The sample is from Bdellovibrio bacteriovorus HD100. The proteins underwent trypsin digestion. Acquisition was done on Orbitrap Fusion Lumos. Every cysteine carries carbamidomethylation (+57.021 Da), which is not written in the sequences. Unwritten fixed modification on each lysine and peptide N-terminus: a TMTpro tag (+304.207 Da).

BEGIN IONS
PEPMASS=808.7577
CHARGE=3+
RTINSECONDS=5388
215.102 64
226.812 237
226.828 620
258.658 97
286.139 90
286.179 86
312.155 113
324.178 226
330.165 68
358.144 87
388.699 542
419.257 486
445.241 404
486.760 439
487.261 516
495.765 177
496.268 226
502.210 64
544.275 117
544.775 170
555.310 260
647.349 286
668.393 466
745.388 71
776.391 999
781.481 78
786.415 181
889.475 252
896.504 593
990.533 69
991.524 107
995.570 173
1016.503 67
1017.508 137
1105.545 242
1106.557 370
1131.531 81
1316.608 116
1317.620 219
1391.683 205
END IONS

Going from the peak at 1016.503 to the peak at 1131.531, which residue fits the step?
The separation is 115.028, consistent with aspartate (D) at residue mass 115.027.

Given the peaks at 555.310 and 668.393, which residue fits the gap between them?
Delta = 113.083; match: leucine or isoleucine (L/I) (residue mass 113.084).

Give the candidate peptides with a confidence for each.
SYLIDVIGQDTEYTVFTR - almost certain

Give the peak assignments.
m/z 786.415: y(6)
m/z 1016.503: y(8)
m/z 1131.531: y(9)
m/z 1316.608: y(11)
m/z 555.310: b(2)
m/z 668.393: b(3)
m/z 781.481: b(4)
m/z 896.504: b(5)
m/z 995.570: b(6)